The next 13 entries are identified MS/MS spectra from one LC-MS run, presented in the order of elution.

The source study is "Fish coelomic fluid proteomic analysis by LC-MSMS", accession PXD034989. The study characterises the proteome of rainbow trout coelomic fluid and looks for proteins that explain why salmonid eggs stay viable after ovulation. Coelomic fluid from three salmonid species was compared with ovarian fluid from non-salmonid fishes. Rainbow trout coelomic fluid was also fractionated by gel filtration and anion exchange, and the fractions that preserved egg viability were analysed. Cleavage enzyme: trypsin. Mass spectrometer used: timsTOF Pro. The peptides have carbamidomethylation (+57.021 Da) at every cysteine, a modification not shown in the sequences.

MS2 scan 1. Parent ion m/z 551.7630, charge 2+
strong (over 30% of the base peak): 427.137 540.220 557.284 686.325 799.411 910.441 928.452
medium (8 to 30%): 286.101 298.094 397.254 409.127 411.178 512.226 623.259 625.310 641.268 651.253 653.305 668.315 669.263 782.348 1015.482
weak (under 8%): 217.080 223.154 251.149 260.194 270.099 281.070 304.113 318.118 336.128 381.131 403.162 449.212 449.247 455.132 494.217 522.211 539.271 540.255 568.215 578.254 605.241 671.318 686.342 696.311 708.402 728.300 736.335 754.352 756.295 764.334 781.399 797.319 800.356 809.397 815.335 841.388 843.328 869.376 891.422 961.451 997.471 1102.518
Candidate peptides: {"SSELECHLK": "near certain"}
Interpreted peaks:
217.080  int. SE
223.154  int. HL-CO
251.149  int. HL
260.194  y2
270.099  int. CH-CO
286.101  b3-H2O
298.094  int. CH
304.113  b3
397.254  y3
403.162  int. LEC
409.127  int. ECH-H2O
411.178  int. CHL
427.137  int. ECH
539.271  y4-H2O
540.220  int. LECH
540.255  y4-NH3
557.284  y4
668.315  y5-H2O
686.325  y5
781.399  y6-H2O
799.411  y6
815.335  a7
843.328  b7
910.441  y7-H2O
928.452  y7
997.471  y8-H2O
1015.482  y8
1102.518  precursor

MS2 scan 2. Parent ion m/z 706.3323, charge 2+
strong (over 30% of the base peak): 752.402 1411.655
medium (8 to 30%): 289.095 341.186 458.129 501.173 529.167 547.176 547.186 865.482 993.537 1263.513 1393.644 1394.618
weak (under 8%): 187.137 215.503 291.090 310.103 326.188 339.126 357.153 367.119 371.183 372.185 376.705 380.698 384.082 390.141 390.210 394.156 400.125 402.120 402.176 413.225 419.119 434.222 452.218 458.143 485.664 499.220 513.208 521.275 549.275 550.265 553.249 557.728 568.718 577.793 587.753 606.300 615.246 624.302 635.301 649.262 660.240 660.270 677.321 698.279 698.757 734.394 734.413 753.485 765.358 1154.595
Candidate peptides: {"EECGALPSVQHGK": "very likely"}
Interpreted peaks:
289.095  int. CGA
376.705  y7 2+
402.176  int. CGAL
419.119  b3
452.218  y4-NH3
458.129  b4-H2O
529.167  b5-H2O
547.186  b5
549.275  int. PSVQH
606.300  int. PSVQHG
660.270  b6
734.394  y7-H2O
752.402  y7
865.482  y8
993.537  y10
1411.655  precursor

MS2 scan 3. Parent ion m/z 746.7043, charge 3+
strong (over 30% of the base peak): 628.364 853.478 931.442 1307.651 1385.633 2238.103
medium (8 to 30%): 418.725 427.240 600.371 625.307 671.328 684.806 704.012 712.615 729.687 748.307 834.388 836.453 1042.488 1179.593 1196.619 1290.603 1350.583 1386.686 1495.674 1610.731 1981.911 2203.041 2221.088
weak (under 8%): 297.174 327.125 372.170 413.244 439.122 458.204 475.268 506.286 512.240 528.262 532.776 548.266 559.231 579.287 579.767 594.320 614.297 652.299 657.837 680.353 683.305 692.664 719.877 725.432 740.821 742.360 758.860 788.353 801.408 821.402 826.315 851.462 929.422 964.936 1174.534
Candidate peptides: {"KKEELPQPNDQPYINHCK": "near certain"}
Interpreted peaks:
418.725  b7-NH3 2+
427.240  b7 2+
600.371  a5
625.307  int. PYINH
628.364  b5
671.328  y5
684.806  y11-NH3 2+
834.388  y6
836.453  b7-NH3
853.478  b7
931.442  y7
1042.488  y8-NH3
1174.534  y9
1179.593  b10
1307.651  b11
1385.633  y11
1386.686  b12-H2O
1495.674  y12-H2O
1610.731  y13
1981.911  y16
2238.103  precursor

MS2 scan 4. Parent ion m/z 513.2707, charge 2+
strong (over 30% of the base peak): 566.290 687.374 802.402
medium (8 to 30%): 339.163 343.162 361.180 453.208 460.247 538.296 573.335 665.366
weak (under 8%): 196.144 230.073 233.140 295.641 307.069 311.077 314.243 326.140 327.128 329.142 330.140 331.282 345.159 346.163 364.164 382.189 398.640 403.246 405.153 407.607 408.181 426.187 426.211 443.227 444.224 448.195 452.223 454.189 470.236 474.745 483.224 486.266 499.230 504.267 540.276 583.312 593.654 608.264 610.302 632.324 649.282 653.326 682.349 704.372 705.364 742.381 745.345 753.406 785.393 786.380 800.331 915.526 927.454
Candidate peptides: {"GPPSNLVDAR": "very likely"}
Interpreted peaks:
339.163  b4
361.180  y3
443.227  y4-NH3
453.208  b5
460.247  y4
504.267  precursor-H2O 2+
538.296  a6
566.290  b6
573.335  y5
665.366  b7
687.374  y6

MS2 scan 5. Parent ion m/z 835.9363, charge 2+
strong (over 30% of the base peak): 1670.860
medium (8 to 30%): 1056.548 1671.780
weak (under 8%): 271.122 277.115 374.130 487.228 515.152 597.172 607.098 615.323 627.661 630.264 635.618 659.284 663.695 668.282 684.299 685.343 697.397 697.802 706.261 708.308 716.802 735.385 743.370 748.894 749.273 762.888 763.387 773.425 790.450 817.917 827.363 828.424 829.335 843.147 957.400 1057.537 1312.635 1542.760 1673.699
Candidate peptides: {"GKWDKPFDAQLTHK": "very likely"}
Interpreted peaks:
487.228  b4
615.323  b5
685.343  b12-H2O 2+
697.397  y6
743.370  y12 2+
762.888  b13 2+
763.387  b13 2+ isotope
1056.548  y9
1670.860  precursor

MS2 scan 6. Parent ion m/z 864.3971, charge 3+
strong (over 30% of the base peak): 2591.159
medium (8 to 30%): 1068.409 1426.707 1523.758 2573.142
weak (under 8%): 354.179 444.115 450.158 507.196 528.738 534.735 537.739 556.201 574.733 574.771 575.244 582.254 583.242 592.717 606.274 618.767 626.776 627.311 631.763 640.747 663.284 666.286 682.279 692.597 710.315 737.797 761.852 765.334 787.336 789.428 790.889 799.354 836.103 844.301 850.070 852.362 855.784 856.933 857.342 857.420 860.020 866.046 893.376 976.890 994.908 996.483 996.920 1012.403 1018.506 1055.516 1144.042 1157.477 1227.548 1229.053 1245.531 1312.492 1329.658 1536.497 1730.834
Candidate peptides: {"HTEGHTTSCGPPPDVNDADTIELK": "very likely"}
Interpreted peaks:
583.242  b11 2+
631.763  b12 2+
663.284  b6
737.797  b14 2+
787.336  b15 2+
789.428  y7
790.889  y15 2+
893.376  b17-NH3 2+
994.908  b19 2+
1018.506  y9
1068.409  b10
1157.477  b22-H2O 2+
1227.548  y23 2+
1329.658  y12
1426.707  y13
1523.758  y14
2591.159  precursor

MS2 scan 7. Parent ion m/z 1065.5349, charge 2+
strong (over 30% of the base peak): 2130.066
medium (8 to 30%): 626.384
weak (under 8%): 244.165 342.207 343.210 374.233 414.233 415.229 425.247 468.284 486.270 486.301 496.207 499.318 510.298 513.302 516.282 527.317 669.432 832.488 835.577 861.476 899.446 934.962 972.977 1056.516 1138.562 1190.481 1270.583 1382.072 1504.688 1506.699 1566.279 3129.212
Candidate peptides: {"GKDLLVAYYDVDYEKNPK": "very likely"}
Interpreted peaks:
244.165  y2
414.233  b4
486.301  y4
499.318  a5
527.317  b5
626.384  b6
972.977  y16 2+
1138.562  b10
1270.583  y10
1504.688  y12
2130.066  precursor

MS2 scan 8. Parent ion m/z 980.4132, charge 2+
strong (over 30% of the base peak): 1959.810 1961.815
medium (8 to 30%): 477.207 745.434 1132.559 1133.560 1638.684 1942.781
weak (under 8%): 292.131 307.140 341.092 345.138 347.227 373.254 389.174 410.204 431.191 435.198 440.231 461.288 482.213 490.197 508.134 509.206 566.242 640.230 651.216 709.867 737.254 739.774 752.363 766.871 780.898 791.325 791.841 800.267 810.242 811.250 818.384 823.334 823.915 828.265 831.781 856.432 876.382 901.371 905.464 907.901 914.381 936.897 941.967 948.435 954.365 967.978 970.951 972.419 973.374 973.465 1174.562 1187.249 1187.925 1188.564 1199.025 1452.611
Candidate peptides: {"SAYGECCPMCNLGSVVR": "very likely"}
Interpreted peaks:
373.254  y3
490.197  b5-H2O
791.325  y13 2+
800.267  a7
810.242  b7-H2O
828.265  b7
901.371  y15 2+
936.897  y16 2+
1132.559  y10
1133.560  y10 isotope
1452.611  y12
1638.684  y14
1959.810  precursor

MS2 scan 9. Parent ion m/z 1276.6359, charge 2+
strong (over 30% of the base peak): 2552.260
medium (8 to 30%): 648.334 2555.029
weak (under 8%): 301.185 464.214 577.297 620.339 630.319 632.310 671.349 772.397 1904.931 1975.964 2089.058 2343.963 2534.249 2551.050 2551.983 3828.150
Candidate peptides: {"TYAQIAPGGTVQYTDTITPWSPGK": "very likely"}
Interpreted peaks:
301.185  y3
464.214  b4
577.297  b5
620.339  a6
630.319  b6-H2O
648.334  b6
671.349  y6
772.397  y7
1904.931  y18
1975.964  y19
2089.058  y20
2552.260  precursor

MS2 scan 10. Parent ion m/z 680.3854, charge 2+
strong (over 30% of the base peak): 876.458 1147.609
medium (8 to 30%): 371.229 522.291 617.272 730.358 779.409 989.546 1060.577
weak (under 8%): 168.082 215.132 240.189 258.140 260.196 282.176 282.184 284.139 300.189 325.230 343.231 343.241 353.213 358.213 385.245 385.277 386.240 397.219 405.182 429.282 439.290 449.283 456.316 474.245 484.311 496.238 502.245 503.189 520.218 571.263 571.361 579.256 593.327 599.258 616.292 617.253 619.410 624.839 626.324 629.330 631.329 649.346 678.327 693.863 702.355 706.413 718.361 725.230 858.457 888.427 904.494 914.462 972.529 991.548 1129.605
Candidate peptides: {"IVSALPWAFDLK": "near certain"}
Interpreted peaks:
260.196  y2
282.184  b3-H2O
284.139  int. PW
300.189  b3
343.231  a4
353.213  b4-H2O
371.229  b4
397.219  int. LPW
456.316  a5
484.311  b5
502.245  int. PWAF
520.218  int. WAFD
522.291  y4
593.327  y5
617.272  int. PWAFD
730.358  int. PWAFDL
779.409  y6
858.457  y7-H2O
876.458  y7
989.546  y8
1060.577  y9
1129.605  y10-H2O
1147.609  y10

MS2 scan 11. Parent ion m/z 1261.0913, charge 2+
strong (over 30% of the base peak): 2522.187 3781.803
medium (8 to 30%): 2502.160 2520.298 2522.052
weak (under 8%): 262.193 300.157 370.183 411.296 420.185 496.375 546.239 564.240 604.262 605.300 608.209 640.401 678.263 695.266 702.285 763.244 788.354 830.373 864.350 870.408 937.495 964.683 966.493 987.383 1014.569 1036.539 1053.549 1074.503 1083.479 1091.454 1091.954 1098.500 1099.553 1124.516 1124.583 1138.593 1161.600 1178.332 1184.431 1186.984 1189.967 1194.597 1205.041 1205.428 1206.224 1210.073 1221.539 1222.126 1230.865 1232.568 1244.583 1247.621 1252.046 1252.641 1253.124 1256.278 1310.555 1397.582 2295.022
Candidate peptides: {"LIIALDDNNAASGELFWDDGESR": "very likely"}
Interpreted peaks:
411.296  b4
678.263  y6
864.350  y7
1036.539  b10-NH3
1053.549  b10
1091.454  y20 2+
1091.954  y20 2+ isotope
1124.516  y9
1124.583  b11
1194.597  b12-NH3
1310.555  y11
1397.582  y12
2295.022  y21

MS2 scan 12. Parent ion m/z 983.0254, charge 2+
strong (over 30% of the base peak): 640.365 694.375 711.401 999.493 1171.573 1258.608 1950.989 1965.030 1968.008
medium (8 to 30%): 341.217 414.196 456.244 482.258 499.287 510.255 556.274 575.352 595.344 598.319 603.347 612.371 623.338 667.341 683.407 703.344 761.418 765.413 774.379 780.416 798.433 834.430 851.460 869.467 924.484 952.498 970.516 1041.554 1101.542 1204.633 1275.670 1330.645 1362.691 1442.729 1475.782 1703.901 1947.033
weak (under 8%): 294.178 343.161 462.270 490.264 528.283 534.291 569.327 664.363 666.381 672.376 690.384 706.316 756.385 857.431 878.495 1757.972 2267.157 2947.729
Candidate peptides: {"YVGGLLSAYYLTGAEIFK": "very likely"}
Interpreted peaks:
294.178  y2
462.270  a5
490.264  b5
575.352  a6
603.347  b6
664.363  y6
672.376  b7-H2O
690.384  b7
761.418  b8
765.413  y7
878.495  y8
924.484  b9
1041.554  y9
1204.633  y10
1275.670  y11
1362.691  y12
1475.782  y13
1965.030  precursor

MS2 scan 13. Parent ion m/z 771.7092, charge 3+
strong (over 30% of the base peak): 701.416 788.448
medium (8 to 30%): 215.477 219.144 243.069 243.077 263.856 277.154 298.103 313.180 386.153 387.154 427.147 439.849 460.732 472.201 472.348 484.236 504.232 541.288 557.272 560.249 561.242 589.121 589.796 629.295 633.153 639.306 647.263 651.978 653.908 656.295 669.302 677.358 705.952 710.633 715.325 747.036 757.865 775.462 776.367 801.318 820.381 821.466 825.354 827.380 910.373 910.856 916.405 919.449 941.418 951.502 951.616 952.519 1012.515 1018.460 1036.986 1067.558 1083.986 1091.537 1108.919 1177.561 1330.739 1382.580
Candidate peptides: {"VGSSENVFVEAQDYSGGDLIVK": "very likely"}
Interpreted peaks:
472.348  y4
701.416  y7
788.448  y8
820.381  b8
919.449  b9
1177.561  y11-NH3